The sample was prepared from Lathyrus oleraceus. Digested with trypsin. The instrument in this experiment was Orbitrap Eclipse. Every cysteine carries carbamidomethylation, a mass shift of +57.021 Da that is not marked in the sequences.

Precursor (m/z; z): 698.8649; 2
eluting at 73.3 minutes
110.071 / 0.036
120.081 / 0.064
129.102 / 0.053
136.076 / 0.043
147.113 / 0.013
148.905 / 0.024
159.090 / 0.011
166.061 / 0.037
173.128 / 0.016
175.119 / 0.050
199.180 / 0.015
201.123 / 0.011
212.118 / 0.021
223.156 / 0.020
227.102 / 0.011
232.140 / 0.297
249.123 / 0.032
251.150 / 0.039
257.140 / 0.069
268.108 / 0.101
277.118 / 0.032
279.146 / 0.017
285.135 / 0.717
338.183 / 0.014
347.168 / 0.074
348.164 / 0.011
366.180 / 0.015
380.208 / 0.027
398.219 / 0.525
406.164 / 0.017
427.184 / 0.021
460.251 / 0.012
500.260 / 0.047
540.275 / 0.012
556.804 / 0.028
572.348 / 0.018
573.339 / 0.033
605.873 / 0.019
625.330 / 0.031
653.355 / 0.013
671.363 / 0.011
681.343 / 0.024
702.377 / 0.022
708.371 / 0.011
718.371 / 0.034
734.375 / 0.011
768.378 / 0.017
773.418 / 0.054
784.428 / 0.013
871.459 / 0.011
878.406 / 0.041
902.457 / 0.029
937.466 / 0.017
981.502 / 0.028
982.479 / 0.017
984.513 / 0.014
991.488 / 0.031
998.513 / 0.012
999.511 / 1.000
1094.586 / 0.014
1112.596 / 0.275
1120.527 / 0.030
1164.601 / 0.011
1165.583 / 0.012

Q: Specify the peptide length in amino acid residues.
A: 12 residues.

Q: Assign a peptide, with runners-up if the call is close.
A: {"FHLPEAELLN[+0.9840]GR": 0.99}

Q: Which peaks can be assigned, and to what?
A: H immonium = 110.071 | F immonium = 120.081 | y(1) = 175.119 | internal-HL-CO = 223.156 | internal-PE = 227.102 | y(2) = 232.140 | internal-HL = 251.150 | a(2) = 257.140 | b(2) = 285.135 | y(3) = 347.168 | b(3)-H2O = 380.208 | b(3) = 398.219 | internal-PEAE = 427.184 | y(4) = 460.251 | y(9) 2+ = 500.260 | y(10) 2+ = 556.804 | y(5) = 573.339 | y(11) 2+ = 625.330 | internal-PEAELL = 653.355 | y(6) = 702.377 | y(7) = 773.418 | y(8) = 902.457 | y(9)-H2O = 981.502 | y(9)-NH3 = 982.479 | y(9) = 999.511 | y(10)-H2O = 1094.586 | y(10) = 1112.596 | b(10) = 1165.583